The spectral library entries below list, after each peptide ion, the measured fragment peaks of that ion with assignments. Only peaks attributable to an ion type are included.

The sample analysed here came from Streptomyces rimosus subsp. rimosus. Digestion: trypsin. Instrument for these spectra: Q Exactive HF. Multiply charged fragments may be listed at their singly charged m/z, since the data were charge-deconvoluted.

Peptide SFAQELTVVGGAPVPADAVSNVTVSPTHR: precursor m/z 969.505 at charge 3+
<pre>
> 200.104,3 <int. AQ>
> 207.113,4 <y3++>
> 226.119,2 <int. GAP>
> 235.107,7 <b2>
> 258.108,3 <int. QE>
> 283.141,3 <int. GGAP>
> 284.125,6 <int. PAD>
> 285.157,3 <int. VGGA>
> 306.146,2 <b3>
> 329.148,3 <int. AQE>
> 355.162,5 <int. PADA>
> 371.191,2 <int. QEL>
> 454.231,6 <int. PADAV>
> 510.281,11 <y4>
> 541.265,2 <int. PADAVS>
> 545.233,4 <b5-H2O>
> 563.249,5 <b5>
> 597.311,18 <y5>
> 658.319,3 <b6-H2O>
> 676.338,2 <b6>
> 696.380,5 <y6>
> 759.364,6 <b7-H2O>
> 777.387,2 <b7>
> 797.429,18 <y7>
> 858.438,6 <b8-H2O>
> 896.501,5 <y8>
> 1010.541,6 <y9>
> 1016.044,5 <y21++>
> 1097.574,23 <y10>
> 1143.555,4 <b12-NH3>
> 1196.648,7 <y11>
> 1267.678,11 <y12>
> 1382.706,6 <y13>
> 1453.747,3 <b15>
> 1533.775,7 <y15-NH3>
> 1550.797,100 <y15>
> 1649.854,3 <y16>
> 1746.918,28 <y17>
> 1931.999,10 <y20>
> 2130.144,2 <y22>
</pre>
Posterior probability: 99%

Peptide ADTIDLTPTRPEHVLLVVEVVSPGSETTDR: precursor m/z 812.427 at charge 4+
<pre>
> 475.214,20 <y9++>
> 492.240,9 <y4>
> 708.323,11 <y6>
> 765.338,38 <y7>
> 862.393,55 <y8>
> 873.457,21 <y24+++>
> 949.421,62 <y9>
> 1048.489,16 <y10>
> 1447.719,18 <b13>
> 1546.785,30 <b14>
> 1659.870,59 <b15>
> 1772.955,100 <b16>
> 1872.033,81 <b17>
> 1971.096,37 <b18>
> 2100.135,91 <b19>
</pre>
Posterior probability: 99%